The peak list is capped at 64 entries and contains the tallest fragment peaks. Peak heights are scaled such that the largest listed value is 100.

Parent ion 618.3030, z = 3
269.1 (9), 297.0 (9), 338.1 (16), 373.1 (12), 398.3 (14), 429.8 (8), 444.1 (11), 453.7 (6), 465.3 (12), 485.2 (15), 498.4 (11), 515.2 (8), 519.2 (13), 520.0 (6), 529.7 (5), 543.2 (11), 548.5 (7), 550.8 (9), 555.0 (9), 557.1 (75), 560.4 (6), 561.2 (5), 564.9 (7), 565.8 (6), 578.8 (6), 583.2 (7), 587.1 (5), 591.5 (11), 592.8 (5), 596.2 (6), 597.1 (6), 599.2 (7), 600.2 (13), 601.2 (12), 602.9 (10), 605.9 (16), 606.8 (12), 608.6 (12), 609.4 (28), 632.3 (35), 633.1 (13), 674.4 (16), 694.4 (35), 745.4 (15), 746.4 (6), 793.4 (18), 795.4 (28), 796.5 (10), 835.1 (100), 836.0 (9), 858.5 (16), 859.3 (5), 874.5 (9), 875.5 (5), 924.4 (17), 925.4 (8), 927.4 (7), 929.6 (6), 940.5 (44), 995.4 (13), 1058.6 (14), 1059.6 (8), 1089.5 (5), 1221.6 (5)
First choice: LAPYTGAAIAEYFM[Oxidation]YR, probability 0.99
Share of listed intensity explained: 46%
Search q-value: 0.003
Peptide ends: one end was not made by the enzyme
Stretches of unproven order: L1-A2, P3-A7, Y15-R16
Identified fragments:
338.1  y2
373.1  b8++
398.3  y5++
429.8  b9++
465.3  b10++
485.2  y3
498.4  y7++
555.0  y8++
632.3  y4
633.1  y4 M+1
674.4  b7
745.4  b8
746.4  b8 M+1
795.4  y5
796.5  y5 M+1
835.1  y14++
858.5  b9
859.3  b9 M+1
924.4  y6
925.4  y6 M+1
929.6  b10
995.4  y7
1058.6  b11
1059.6  b11 M+1
1221.6  b12

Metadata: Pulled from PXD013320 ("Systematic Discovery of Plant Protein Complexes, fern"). The sample was obtained from Ceratopteris richardii. Recorded for this sample: run type: fraction series; material: frond extract; extract: native extract, size exclusion chromatography. The sample was digested using trypsin. What were the spectra measured on? Orbitrap Fusion. Expect fragment mass errors of up to 0.5 m/z.